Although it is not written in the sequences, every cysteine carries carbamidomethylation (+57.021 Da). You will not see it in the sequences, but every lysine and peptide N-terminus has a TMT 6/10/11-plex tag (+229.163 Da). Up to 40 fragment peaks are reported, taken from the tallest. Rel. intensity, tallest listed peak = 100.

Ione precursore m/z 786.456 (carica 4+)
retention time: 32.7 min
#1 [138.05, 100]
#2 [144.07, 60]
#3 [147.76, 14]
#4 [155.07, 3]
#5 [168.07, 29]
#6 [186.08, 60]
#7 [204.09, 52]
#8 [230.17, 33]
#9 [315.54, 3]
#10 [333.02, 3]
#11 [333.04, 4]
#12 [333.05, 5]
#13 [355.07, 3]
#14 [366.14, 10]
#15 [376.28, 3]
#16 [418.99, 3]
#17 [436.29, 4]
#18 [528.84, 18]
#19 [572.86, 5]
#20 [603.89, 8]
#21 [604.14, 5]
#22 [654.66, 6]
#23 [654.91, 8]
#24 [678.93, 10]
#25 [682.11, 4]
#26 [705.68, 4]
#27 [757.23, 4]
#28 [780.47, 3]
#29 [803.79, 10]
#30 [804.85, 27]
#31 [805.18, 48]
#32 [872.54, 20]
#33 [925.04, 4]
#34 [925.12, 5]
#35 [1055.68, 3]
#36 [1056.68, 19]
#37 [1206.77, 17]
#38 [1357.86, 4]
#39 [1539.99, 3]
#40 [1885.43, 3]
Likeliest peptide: none found

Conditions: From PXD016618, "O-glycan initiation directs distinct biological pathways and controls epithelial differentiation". The sample originates from Homo sapiens. Experimental condition: run type: fraction series; strain: HaCaT; material: keratinocyte cell line; extract: Jacalin lectin enriched desialylated O-glycopeptides; method: TMT10plex, Orbitrap Fusion, HCD/ETD; mixed conditions: wild type, GALNT1 knockout, GALNT2 knockout, GALNT3 knockout (three clones each); fraction: high pH fraction 7. Cleavage enzyme: trypsin.